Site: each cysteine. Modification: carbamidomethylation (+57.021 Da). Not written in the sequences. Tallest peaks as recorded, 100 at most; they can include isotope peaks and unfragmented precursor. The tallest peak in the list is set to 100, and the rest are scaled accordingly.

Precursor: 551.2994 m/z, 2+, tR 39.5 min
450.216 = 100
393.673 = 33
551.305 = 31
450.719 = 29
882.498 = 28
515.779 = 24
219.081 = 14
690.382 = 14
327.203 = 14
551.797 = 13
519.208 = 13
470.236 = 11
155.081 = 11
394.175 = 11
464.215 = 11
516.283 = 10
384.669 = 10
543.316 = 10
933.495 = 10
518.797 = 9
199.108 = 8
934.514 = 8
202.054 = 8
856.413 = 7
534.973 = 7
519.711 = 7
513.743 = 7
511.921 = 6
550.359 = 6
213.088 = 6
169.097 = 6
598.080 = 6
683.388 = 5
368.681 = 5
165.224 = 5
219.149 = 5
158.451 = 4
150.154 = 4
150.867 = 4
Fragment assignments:
ion	m/z
b2	169.10
y9^2	515.78
y9^2 13C	516.28
y5	543.32
y6	690.38
b8	856.41
y8	933.50
Possible sequences:
1) APDKFPEAVK: 99%
Modified residues: none; Explained intensity: 15%; Protein match: Alanine--tRNA ligase (alaS, O67323); Residues: 850-859; Species: Aquifex aeolicus; Residues the ladder does not order: D3-K4, P6-A8, V9-K10

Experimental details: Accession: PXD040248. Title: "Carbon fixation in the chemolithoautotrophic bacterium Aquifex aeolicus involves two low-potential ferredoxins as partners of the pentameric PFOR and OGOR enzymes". Species: Aquifex aeolicus. Sample conditions: strain: VF5; material: cells; medium: SME mineral medium with H2/CO2 and thiosulfate; time: late exponential phase; extract: soluble fraction. Proteins were proteolysed with trypsin. The mass spectrometer used was Q Exactive, with HCD as the fragmentation method.